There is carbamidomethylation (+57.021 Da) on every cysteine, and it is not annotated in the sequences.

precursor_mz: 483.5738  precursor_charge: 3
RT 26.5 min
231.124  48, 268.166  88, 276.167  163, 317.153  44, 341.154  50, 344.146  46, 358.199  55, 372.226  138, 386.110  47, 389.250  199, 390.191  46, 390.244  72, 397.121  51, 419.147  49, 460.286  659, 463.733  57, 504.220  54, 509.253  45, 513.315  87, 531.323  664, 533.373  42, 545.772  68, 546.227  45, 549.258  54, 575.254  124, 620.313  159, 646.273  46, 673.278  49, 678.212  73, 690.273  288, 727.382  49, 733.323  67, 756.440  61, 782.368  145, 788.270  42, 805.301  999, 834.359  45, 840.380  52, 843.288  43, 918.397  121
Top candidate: KEMGEDDIAAITR
Probability correct: 99%
Mods: none | Molecular formula: C59H101N17O23S | Mass error: +1.3 ppm | Share of listed intensity explained: 67% | Bonds covered: 7 of 12 | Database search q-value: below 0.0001 | Protein: site-specific DNA-methyltransferase (adenine-specific) (CCNA_00656, A0A0H3C6A9) | Position in protein: 430-442 | Protein's organism: Caulobacter vibrioides
Peak labels:
- y(2), 276.167
- internal-DDI, 344.146
- y(3)-NH3, 372.226
- y(3), 389.250
- y(4), 460.286
- y(5)-H2O, 513.315
- y(5), 531.323
- b(5), 575.254
- b(6), 690.273
- b(7)-NH3, 788.270
- b(7), 805.301
- b(8), 918.397

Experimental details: The biological material was derived from Caulobacter vibrioides NA1000. Enzyme: trypsin. The mass spectrometer was timsTOF Pro.